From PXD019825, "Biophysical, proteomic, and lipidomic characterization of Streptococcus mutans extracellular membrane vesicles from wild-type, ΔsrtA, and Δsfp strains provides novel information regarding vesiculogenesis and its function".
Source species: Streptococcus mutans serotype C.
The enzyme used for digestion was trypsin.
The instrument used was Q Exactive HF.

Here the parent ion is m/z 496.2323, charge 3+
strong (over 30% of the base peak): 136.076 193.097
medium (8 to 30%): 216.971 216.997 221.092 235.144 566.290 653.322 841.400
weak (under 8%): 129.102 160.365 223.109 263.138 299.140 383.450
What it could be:
* GYVYYSTSGYQAK, 90%
Chemical formula: C69H95N15O22
Calculated monoisotopic mass: 1485.6776 Da
Error: -1.7 ppm
Intensity explained: 82%
Backbone bonds with an ion: 4 of 12
From protein: Glucosyltransferase-I (gtfB, P08987)
Taxon: Streptococcus mutans
Precursor neutral mass: 1485.675 Da
Explained peaks: 129.102 y1-H2O; 136.076 imm(Y); 193.097 a2; 221.092 b2; 235.144 internal YV-CO; 263.138 internal YV; 566.290 y5; 653.322 y6; 841.400 y8